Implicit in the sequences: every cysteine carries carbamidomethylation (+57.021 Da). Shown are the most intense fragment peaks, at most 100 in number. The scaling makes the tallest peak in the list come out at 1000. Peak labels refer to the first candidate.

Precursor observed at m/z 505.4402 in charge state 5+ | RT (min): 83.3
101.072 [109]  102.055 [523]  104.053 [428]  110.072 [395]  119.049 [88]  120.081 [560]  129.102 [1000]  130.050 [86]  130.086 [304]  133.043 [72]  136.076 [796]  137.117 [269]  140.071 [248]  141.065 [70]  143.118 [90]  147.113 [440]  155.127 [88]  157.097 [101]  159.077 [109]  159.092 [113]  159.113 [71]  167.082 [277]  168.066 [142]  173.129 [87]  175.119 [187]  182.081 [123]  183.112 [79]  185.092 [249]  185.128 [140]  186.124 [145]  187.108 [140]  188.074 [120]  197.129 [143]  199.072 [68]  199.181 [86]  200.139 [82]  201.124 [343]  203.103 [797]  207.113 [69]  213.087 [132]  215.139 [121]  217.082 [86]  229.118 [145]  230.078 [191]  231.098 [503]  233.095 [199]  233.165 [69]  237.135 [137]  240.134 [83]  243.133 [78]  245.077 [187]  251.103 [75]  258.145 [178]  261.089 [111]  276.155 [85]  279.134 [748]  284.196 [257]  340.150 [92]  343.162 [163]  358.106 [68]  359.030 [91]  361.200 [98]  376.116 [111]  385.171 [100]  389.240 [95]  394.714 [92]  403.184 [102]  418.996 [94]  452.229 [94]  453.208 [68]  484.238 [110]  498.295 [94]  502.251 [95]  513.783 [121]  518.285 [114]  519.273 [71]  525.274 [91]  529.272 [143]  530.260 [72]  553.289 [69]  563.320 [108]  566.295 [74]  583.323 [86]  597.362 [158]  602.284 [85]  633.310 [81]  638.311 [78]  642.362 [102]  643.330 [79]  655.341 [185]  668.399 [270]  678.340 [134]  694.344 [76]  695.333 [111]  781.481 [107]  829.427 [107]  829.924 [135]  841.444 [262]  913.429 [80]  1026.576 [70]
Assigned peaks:
y1 +K 147.113
y2 +E 276.155
y3 +L 389.240
y4 +E 518.285
y5 +H 655.341
y7 +SV 841.444
y9 +GK 1026.576
y9++ 513.783
y10++ +V 563.320
y12++ +DD 678.340
y15++ +SSK 829.427
y15+++ 553.289
b2 +TE 231.098
y1-H2O 129.102
y1-NH3 130.086
y2-H2O 258.145
y5-NH3 638.311
b2-H2O 213.087
a2 203.103
internal-MED-H2O 358.106
internal-MED 376.116
internal-SVHE 453.208
imm(E) 102.055
imm(M) 104.053
imm(H) 110.072
y15++ M+1 829.924
Sequence: TEMEDLM(+15.99)SSKDDVGKSVHELEK, 75%; or TEM(+15.99)EDLMSSKDDVGKSVHELEK, 25%
Protein: Myosin-9 (MYH9, P35579)
Location: 1504-1525
Observed mass: 2522.165 Da

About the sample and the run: The sample derives from Homo sapiens. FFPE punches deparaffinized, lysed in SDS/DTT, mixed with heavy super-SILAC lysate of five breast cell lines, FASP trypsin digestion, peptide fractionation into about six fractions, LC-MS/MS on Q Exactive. Experimental condition: material: breast tumour tissue (FFPE) spiked with super-SILAC mix. For digestion, trypsin was used. Fragment ions were generated by HCD.